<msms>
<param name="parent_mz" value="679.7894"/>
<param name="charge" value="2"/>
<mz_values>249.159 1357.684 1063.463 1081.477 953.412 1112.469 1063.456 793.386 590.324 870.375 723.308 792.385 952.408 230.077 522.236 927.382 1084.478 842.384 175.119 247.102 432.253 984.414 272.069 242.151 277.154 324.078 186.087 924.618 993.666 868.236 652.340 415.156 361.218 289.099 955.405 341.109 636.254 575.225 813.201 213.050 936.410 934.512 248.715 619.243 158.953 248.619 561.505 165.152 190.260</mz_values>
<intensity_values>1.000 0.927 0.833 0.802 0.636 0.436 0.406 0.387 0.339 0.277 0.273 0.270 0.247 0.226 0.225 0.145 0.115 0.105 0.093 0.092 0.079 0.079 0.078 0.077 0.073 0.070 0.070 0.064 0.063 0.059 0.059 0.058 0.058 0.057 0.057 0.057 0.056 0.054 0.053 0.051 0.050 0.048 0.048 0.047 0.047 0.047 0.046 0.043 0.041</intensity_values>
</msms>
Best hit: RSYDGGSFGGQNN (very high, 98%)
Mass error: -0.3 ppm
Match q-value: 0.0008
Protein match: Probable H/ACA ribonucleoprotein complex subunit 1-like protein (garr-1, Q9TYK1)
Location: 226-238
Observed mass: 1357.564 Da
Residues whose order the peaks leave open: R1-D4, G5-S7
Peak annotations: y_2 = 247.10 | b_4 = 522.24 | b_7 = 723.31 | b_8 = 870.38 | b_9 = 927.38 | b_10 = 984.41 | b_11 = 1112.47 | y_2-NH3 = 230.08 | y_4-NH3 = 415.16 | b_6-NH3 = 619.24 | a_11 = 1084.48

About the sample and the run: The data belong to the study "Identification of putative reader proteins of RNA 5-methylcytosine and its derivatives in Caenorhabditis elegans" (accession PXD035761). The sample was prepared from Caenorhabditis elegans. Proteolytic enzyme: trypsin. Instrument = Q Exactive. The peak lists were processed by MaxQuant, which moves fragments of known charge to their 1+ m/z.